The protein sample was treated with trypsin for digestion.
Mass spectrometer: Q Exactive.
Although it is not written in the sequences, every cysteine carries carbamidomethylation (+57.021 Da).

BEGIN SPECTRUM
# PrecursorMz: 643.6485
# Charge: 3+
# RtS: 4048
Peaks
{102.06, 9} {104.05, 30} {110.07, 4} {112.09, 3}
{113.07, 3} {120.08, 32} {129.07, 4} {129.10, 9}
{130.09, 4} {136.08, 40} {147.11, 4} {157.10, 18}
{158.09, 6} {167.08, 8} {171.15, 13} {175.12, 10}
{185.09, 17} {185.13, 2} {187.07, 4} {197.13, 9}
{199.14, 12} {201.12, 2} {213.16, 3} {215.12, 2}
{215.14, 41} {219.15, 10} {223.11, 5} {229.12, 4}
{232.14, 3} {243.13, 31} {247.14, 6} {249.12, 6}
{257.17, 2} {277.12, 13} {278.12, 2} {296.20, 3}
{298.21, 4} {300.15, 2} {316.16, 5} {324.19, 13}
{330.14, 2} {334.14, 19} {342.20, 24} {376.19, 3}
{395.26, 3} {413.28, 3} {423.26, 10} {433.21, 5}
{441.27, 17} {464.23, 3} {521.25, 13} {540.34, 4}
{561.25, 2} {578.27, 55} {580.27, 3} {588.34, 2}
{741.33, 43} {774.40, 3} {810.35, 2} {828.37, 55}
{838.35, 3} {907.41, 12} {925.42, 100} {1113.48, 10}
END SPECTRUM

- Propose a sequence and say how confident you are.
  1) EIVVVFEGMPSYGGMTGR, probability 99%

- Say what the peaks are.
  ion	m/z
y1	175.12
y2	232.14
y4	464.23
y5	521.25
y6	578.27
y7	741.33
y8	828.37
y9	925.42
y11	1113.48
b2	243.13
b3	342.20
b4	441.27
b5	540.34
y1-17	158.09
y2-17	215.12
y3-17	316.16
y6-17	561.25
y8-18	810.35
y9-18	907.41
b3-18	324.19
b4-18	423.26
a1	102.06
a2	215.14
a4	413.28
int. PS-28	157.10
int. PS-18	167.08
int. VV-28	171.15
int. PS	185.09
int. EG	187.07
int. VV	199.14
int. IV	213.16
int. VF-28	219.15
int. VF	247.14
int. FE-28	249.12
int. FE	277.12
int. VVV	298.21
int. FEG	334.14
int. VFE	376.19
int. VFEG	433.21
imm M	104.05
imm R-17	112.09
imm F	120.08
imm Y	136.08

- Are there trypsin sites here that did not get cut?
  There are none.

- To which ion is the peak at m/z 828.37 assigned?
  The peak at m/z 828.37 is assigned to y8, which represents the last 8 residues (SYGGMTGR), charge 1+.

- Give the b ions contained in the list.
  b2, b3, b4 and b5.

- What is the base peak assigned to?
  m/z 925.42 is identified as y9, representing the last 9 residues (PSYGGMTGR), charge 1+.